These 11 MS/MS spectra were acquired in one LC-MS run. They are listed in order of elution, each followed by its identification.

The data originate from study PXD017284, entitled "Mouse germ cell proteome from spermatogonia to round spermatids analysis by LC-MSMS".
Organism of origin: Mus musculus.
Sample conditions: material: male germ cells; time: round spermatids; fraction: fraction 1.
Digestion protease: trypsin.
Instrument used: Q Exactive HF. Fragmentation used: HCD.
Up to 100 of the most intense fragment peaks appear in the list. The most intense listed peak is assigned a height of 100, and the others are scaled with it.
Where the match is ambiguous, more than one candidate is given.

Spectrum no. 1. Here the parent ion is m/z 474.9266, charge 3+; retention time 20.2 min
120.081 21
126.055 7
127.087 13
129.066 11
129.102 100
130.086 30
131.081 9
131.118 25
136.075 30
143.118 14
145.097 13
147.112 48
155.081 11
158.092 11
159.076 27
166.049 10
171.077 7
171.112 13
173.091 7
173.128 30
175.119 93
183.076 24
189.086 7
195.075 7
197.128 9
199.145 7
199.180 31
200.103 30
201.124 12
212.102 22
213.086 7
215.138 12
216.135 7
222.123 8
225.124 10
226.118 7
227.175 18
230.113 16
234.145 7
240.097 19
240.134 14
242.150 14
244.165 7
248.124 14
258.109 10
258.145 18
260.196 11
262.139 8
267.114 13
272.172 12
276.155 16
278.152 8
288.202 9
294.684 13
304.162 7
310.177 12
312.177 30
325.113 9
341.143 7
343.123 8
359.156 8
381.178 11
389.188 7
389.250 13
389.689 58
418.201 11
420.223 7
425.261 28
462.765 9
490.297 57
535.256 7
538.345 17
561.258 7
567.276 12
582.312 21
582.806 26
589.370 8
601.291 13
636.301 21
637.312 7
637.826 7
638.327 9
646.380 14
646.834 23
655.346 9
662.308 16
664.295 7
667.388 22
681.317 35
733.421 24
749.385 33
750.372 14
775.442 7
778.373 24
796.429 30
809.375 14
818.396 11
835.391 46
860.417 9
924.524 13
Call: LQQEKEELIHR - near certain, 99%
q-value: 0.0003
Protein match: DNA repair protein RAD50 (Rad50, P70388)
Protein positions: 922-932
Peak assignments: 158.092 is y1-17, 175.119 is y1, 225.124 is b2-17, 242.150 is b2, 312.177 is y2, 425.261 is y3, 462.765 is y7(2+), 538.345 is y4, 582.312 is y9-18(2+), 582.806 is y9-17(2+), 646.834 is y10-17(2+), 655.346 is y10(2+), 667.388 is y5, 796.429 is y6, 924.524 is y7

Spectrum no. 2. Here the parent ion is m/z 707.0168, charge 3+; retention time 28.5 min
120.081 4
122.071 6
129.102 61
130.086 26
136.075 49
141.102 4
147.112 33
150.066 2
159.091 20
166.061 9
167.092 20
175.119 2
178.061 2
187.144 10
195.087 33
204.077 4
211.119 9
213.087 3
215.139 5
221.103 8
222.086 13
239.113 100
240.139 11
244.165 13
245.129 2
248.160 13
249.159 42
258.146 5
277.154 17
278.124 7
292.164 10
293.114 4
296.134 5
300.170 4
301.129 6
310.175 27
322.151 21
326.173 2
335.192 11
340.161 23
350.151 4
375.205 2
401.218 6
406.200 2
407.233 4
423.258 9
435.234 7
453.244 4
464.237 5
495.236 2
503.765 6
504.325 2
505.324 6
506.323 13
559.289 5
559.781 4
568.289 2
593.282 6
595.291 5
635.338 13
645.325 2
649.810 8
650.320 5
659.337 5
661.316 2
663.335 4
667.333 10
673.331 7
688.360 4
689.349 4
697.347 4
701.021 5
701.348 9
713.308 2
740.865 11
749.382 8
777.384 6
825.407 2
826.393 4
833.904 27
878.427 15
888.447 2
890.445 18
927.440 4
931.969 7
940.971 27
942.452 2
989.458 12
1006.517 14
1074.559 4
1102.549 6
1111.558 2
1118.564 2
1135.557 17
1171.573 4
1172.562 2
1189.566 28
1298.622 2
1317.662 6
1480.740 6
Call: THTIWYKPVREDEESTK - near certain, 99%
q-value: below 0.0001
Protein match: E3 ubiquitin-protein ligase TRIP12 (Trip12, G5E870)
Protein positions: 1426-1442
Peak assignments: 129.102 is y1-18, 130.086 is y1-17, 136.075 is imm Y, 147.112 is y1, 159.091 is imm W, 187.144 is int(TI-28), 211.119 is a2, 215.139 is int(TI), 221.103 is b2-18, 239.113 is b2, 248.160 is y2, 292.164 is int(YK), 300.170 is int(IW), 322.151 is b3-18, 335.192 is y3, 340.161 is b3, 350.151 is int(WY), 401.218 is int(TIW), 435.234 is b4-18, 453.244 is b4, 464.237 is y4, 595.291 is y10(2+), 659.337 is y11(2+), 673.331 is y16(3+), 701.021 is precursor-18(3+), 701.348 is precursor-17(3+), 740.865 is y12(2+), 833.904 is y13(2+), 890.445 is y14(2+), 927.440 is b15-18(2+), 931.969 is y15-18(2+), 940.971 is y15(2+), 1189.566 is y10, 1317.662 is y11
Likely interfering peptide: LYEKENPDIYK (2+, m/z 706.36): 277.154 is b2, 310.175 is y2, 423.258 is y3, 635.338 is y5, 663.335 is b5, 749.382 is y6, 878.427 is y7, 989.458 is b8, 1006.517 is y8, 1135.557 is y9, 1298.622 is y10

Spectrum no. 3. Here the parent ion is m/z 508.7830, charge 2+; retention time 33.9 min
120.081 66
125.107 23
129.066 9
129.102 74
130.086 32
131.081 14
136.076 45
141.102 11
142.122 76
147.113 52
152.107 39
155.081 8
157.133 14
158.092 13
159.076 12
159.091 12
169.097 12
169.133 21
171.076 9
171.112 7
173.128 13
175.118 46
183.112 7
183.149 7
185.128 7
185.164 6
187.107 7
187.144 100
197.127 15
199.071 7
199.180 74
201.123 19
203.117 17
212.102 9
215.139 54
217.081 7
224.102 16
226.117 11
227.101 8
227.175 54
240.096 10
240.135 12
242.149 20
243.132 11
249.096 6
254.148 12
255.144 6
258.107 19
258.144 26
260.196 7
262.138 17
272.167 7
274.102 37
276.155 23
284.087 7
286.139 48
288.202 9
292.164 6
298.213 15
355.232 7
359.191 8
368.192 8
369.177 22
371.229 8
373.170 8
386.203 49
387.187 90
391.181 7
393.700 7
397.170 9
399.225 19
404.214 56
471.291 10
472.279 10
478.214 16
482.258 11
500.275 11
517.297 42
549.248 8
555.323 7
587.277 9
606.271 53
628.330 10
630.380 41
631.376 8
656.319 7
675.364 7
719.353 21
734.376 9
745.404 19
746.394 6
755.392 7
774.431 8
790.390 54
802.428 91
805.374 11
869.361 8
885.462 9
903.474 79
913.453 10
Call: LTGDLIQEK - near certain, 99%
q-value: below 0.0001
Protein match: Putative malate dehydrogenase 1B (Mdh1b, Q5F204)
Protein positions: 446-454
Peak assignments: 129.102 is y1-18, 130.086 is y1-17, 147.113 is y1, 187.144 is a2, 197.127 is b2-18, 215.139 is b2, 254.148 is b3-18, 258.144 is y2-18, 274.102 is int(TGD), 276.155 is y2, 286.139 is int(GDL), 355.232 is int(LIQ), 359.191 is a4, 369.177 is b4-18, 386.203 is y3-18, 387.187 is b4, 399.225 is int(GDLI), 404.214 is y3, 472.279 is a5, 482.258 is b5-18, 500.275 is b5, 517.297 is y4, 630.380 is y5, 745.404 is y6, 802.428 is y7, 885.462 is y8-18, 903.474 is y8

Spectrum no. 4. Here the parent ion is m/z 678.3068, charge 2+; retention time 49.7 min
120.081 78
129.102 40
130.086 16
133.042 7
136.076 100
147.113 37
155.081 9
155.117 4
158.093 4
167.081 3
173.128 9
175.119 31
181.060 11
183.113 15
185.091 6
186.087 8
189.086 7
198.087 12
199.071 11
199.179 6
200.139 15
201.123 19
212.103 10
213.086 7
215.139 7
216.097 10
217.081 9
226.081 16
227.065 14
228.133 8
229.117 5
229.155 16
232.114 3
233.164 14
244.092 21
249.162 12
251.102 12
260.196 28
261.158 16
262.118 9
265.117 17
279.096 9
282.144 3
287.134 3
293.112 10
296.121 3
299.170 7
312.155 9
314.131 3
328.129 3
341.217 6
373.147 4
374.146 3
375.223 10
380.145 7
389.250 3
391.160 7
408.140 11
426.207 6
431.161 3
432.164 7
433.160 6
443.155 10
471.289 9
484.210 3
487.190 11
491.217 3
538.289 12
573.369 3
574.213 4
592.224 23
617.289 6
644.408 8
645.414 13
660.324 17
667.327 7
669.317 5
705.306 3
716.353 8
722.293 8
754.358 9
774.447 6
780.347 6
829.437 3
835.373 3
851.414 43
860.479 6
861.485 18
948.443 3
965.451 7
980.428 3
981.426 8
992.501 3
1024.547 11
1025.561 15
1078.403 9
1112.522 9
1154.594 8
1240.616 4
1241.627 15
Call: QDFNPSEYDLK - near certain, 99%
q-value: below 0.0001
Protein match: Tether containing UBX domain for GLUT4 (Aspscr1, Q8VBT9)
Protein positions: 43-53
Peak assignments: 120.081 is imm F, 129.102 is y1-18, 130.086 is y1-17, 136.076 is imm Y, 147.113 is y1, 167.081 is int(PS-18), 185.091 is int(PS), 189.086 is int(SE-28), 199.071 is int(SE-18), 212.103 is int(NP), 216.097 is a2, 217.081 is int(SE), 226.081 is b2-18, 227.065 is b2-17, 229.117 is int(DL), 244.092 is b2, 251.102 is int(YD-28), 260.196 is y2, 262.118 is int(FN), 265.117 is int(EY-28), 279.096 is int(YD), 293.112 is int(EY), 296.121 is int(PSE-18), 314.131 is int(PSE), 373.147 is b3-18, 375.223 is y3, 380.145 is int(SEY), 391.160 is b3, 408.140 is int(EYD), 426.207 is y7(2+), 487.190 is b4-18, 538.289 is y4, 592.224 is int(PSEYD), 667.327 is y5, 705.306 is int(PSEYDL), 754.358 is y6, 851.414 is y7, 965.451 is y8, 1078.403 is b9-18, 1112.522 is y9
Likely interfering peptide: ISEYSEAAITIR (2+, m/z 676.85): 175.119 is y1, 201.123 is b2, 389.250 is y3, 573.369 is y5, 644.408 is y6, 860.479 is y8

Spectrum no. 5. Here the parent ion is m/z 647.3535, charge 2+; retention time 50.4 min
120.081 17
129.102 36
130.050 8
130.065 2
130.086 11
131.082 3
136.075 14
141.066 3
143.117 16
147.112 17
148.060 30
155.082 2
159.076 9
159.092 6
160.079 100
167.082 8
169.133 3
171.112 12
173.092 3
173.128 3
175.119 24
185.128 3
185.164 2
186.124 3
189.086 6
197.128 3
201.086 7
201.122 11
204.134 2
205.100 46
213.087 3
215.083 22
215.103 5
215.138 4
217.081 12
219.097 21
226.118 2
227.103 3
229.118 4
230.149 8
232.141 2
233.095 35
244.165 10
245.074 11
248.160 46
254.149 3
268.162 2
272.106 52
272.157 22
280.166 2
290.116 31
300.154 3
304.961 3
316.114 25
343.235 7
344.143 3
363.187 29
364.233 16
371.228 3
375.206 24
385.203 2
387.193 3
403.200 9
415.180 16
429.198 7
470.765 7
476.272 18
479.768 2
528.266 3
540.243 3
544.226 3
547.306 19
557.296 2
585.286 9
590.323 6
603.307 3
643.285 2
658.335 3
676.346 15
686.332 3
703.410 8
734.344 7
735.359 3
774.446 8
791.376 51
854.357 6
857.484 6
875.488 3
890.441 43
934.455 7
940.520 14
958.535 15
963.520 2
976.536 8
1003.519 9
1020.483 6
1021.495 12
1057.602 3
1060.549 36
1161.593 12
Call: LLHPELATTVAE - very likely, 90%
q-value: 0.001
Protein match: Protein LIAT1 (Liat1, Q810M6)
Protein positions: 217-228
Peak assignments: 130.050 is y1-18, 148.060 is y1, 201.086 is y2-18, 219.097 is y2, 300.154 is y3-18, 364.233 is b3, 479.768 is b9-18(2+), 590.323 is b5, 703.410 is b6, 774.446 is b7, 857.484 is b8-18, 875.488 is b8, 958.535 is b9-18, 976.536 is b9, 1057.602 is b10-18

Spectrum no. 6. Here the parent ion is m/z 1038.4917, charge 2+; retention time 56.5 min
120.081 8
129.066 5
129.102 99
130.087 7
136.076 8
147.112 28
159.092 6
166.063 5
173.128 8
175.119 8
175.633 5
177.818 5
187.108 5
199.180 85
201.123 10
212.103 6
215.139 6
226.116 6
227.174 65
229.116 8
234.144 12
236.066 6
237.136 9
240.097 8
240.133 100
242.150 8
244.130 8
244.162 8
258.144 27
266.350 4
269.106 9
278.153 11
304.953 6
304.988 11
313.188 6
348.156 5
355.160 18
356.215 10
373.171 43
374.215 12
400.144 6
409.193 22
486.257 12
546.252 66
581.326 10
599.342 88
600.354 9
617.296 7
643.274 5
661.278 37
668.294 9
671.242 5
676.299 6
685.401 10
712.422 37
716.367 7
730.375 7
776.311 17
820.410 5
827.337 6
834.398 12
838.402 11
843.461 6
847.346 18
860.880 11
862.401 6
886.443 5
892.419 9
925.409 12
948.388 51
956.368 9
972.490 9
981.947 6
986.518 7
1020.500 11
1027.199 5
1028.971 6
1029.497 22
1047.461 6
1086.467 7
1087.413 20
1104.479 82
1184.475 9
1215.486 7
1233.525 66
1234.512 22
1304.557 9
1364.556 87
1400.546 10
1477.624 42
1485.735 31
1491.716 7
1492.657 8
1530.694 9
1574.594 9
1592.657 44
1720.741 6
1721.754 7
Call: IIEKDIMEGVTADDHMMK - near certain, 99%
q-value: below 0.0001
Peak assignments: 129.102 is y1-18, 130.087 is y1-17, 147.112 is y1, 173.128 is int(VT-28), 199.180 is a2, 201.123 is int(VT), 227.174 is b2, 229.116 is int(DI), 240.133 is int(EK-18), 244.130 is int(KD), 258.144 is int(EK), 269.106 is int(HM), 278.153 is y2, 355.160 is int(EKD-18), 356.215 is b3, 373.171 is int(EKD), 400.144 is int(HMM), 409.193 is y3, 486.257 is int(IEKD), 546.252 is y4, 581.326 is b5-18, 599.342 is b5, 643.274 is y5-18, 661.278 is y5, 712.422 is b6, 776.311 is y6, 834.398 is b15(2+), 843.461 is b7, 847.346 is y7, 860.880 is y15(2+), 925.409 is y16(2+), 948.388 is y8, 972.490 is b8, 981.947 is y17(2+), 1029.497 is precursor-18(2+), 1047.461 is y9, 1086.467 is y10-18, 1104.479 is y10, 1233.525 is y11, 1364.556 is y12, 1477.624 is y13, 1592.657 is y14, 1720.741 is y15, 1721.754 is y15 13C

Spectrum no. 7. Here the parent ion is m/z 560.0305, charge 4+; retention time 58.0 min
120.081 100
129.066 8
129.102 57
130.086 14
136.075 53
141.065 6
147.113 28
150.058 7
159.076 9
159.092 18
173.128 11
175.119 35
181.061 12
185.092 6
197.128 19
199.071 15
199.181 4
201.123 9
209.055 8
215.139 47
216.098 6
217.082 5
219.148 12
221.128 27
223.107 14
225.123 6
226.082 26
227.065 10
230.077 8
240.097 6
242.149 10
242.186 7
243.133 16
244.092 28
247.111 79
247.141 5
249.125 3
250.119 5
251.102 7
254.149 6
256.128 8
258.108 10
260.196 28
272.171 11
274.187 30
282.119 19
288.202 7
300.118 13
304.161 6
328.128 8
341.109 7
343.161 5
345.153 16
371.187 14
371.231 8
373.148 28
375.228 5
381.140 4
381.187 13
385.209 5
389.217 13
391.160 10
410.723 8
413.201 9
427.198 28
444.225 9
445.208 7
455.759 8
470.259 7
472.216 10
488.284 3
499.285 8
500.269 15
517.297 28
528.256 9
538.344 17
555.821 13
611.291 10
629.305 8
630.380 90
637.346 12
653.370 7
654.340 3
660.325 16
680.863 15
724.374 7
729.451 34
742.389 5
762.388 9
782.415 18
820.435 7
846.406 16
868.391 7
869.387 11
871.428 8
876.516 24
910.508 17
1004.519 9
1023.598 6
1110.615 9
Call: ELIEDNYSYSIKEDHLLR - near certain, 99%
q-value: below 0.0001
Peak assignments: 136.075 is imm Y, 175.119 is y1, 215.139 is a2, 225.123 is b2-18, 243.133 is b2, 288.202 is y2, 455.759 is y7(2+), 538.344 is y4, 555.821 is y9(2+), 637.346 is y10(2+), 653.370 is y5, 680.863 is y11(2+), 762.388 is y12(2+), 782.415 is y6, 910.508 is y7, 1023.598 is y8, 1110.615 is y9

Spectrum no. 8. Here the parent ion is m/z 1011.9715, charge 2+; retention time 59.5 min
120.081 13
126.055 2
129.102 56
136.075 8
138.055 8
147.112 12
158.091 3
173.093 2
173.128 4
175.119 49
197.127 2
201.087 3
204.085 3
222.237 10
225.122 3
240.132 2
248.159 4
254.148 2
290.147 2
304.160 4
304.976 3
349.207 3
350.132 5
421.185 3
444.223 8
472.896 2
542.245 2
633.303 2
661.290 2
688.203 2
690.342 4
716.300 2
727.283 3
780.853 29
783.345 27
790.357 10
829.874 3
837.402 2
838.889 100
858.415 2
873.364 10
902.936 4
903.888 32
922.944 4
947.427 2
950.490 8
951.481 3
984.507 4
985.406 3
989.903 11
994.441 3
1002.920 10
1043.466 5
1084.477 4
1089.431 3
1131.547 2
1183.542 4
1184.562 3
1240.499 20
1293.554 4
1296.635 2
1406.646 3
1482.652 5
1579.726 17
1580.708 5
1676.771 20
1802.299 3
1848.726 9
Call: SMKPPGGESSDLFGSLEER - near certain, 99%
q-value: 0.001
Protein match: RIKEN cDNA 1700049L16 gene (1700049L16Rik, Q8BW07)
Protein positions: 16-34
Peak assignments: 120.081 is imm F, 158.091 is y1-17, 175.119 is y1, 304.160 is y2, 444.223 is b4, 690.342 is y6, 790.357 is y15(2+), 829.874 is y16-18(2+), 837.402 is y7, 838.889 is y16(2+), 902.936 is y17(2+), 950.490 is y8, 1482.652 is y14, 1579.726 is y15, 1676.771 is y16

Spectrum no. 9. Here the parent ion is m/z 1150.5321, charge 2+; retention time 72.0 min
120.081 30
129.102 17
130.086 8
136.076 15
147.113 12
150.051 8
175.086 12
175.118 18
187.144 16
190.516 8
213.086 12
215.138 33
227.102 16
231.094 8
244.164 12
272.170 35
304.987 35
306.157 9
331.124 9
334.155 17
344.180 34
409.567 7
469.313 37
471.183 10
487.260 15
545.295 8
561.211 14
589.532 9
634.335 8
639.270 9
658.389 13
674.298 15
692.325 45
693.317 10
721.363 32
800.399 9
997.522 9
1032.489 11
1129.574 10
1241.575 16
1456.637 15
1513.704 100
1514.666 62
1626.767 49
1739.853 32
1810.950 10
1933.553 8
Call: SNETELLGSQDEYLSFSQPR - near certain, 99%
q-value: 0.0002
Protein match: Centrosomal protein of 295 kDa (Cep295, Q8BQ48)
Protein positions: 1520-1539
Peak assignments: 120.081 is imm F, 136.076 is imm Y, 175.118 is y1, 272.170 is y2, 331.124 is b3, 344.180 is int(TEL), 487.260 is y4, 561.211 is b5, 634.335 is y5, 674.298 is b6, 721.363 is y6, 1241.575 is y10, 1626.767 is y14, 1739.853 is y15

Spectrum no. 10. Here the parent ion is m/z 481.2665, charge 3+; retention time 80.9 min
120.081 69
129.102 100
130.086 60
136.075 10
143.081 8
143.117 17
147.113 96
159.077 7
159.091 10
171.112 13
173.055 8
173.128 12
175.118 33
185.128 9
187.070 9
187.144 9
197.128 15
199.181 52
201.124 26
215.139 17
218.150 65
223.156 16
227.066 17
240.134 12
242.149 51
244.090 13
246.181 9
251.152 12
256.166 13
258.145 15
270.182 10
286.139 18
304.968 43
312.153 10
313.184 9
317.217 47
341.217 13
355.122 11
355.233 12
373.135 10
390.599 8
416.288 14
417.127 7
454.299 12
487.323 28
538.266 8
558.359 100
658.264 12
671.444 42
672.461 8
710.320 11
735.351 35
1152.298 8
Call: DGLEDQLLAAVVAK - near certain, 99%
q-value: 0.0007
Protein match: Dynein axonemal heavy chain 17 (Dnah17, Q69Z23)
Protein positions: 3540-3553
Peak assignments: 129.102 is y1-18, 130.086 is y1-17, 143.081 is int(AA), 143.117 is int(GL-28), 147.113 is y1, 171.112 is int(GL), 173.055 is b2, 185.128 is int(LA), 201.124 is y2-17, 218.150 is y2, 242.149 is int(QL), 244.090 is int(DQ), 256.166 is int(LAA), 258.145 is a3, 270.182 is int(AVV), 286.139 is b3, 317.217 is y3, 341.217 is int(AAVV), 355.122 is int(EDQ-18), 355.233 is int(QLL), 373.135 is int(EDQ), 416.288 is y4, 487.323 is y5, 558.359 is y6, 658.264 is b6, 671.444 is y7

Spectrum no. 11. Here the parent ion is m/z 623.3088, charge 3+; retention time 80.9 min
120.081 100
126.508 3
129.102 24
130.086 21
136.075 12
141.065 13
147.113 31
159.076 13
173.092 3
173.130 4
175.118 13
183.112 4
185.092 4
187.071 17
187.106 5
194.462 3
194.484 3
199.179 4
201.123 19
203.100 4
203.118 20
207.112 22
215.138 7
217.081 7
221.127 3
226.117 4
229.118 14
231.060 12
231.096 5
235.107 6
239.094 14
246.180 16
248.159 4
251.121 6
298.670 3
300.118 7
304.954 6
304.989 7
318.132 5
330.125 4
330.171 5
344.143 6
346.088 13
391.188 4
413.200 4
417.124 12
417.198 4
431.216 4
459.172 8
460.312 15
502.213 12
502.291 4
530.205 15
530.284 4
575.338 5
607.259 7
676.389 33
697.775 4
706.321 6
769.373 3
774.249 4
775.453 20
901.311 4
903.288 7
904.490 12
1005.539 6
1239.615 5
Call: ADDDLVSFTEVTDTLVK - near certain, 99%
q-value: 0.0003
Protein match: Probable helicase senataxin (Setx, A2AKX3)
Protein positions: 885-901
Peak assignments: 120.081 is imm F, 129.102 is y1-18, 130.086 is y1-17, 147.113 is y1, 159.076 is a2, 173.130 is int(VT-28), 183.112 is int(VT-18), 187.071 is b2, 187.106 is int(VS), 201.123 is int(VT), 207.112 is int(SF-28), 215.138 is int(TL), 217.081 is int(TD), 229.118 is int(DL), 231.060 is int(DD), 231.096 is int(TE), 235.107 is int(SF), 246.180 is y2, 344.143 is int(DDL), 346.088 is int(DDD), 417.124 is b4, 417.198 is int(VTDT), 459.172 is int(DDDL), 460.312 is y4, 502.213 is a5, 530.205 is b5, 575.338 is y5, 676.389 is y6, 775.453 is y7, 904.490 is y8, 1005.539 is y9